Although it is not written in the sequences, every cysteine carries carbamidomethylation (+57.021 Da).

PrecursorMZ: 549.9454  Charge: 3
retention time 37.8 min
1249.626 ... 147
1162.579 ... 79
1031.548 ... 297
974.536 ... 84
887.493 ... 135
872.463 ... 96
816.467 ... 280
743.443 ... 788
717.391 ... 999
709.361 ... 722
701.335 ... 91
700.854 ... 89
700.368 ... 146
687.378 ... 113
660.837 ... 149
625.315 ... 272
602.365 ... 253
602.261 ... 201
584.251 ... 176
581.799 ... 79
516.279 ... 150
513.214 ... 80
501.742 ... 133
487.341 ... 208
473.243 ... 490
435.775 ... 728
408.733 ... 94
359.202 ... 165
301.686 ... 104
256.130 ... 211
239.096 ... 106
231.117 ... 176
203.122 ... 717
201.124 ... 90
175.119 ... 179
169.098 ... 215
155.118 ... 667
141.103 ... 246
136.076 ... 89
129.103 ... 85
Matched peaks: y1 at 175.119, y4 at 487.341, y5 at 602.365, y5^2 at 301.686, y6 at 717.391, y6^2 at 359.202, y7 at 816.467, y7^2 at 408.733, y8 at 887.493, y9 at 974.536, y10 at 1031.548, y10^2 at 516.279, y11^2 at 581.799, y12 at 1249.626, y12^2 at 625.315, y13^2 at 660.837, y14^2 at 709.361, y14^3 at 473.243, b2 at 231.117, y6-NH3 at 700.368, y14-NH3^2 at 700.854, a2 at 203.122, internal PA-CO at 141.103, internal PA at 169.098, internal PAS at 256.130
Hits: {"VMPASMGSAVN[Deamidated]DALKR": 0.99}
Monoisotopic mass: 1646.8120 Da
Explained intensity: 65%
Bond coverage: 12 of 15
Protein match: Homeobox protein Meis2 (MEIS2, O14770)
Residues: 60-75
Precursor neutral mass: 1646.814 Da
Residues the ladder does not order: V1-M2, A13-K15

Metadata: Organism of origin: Homo sapiens. Peptides were fragmented with HCD.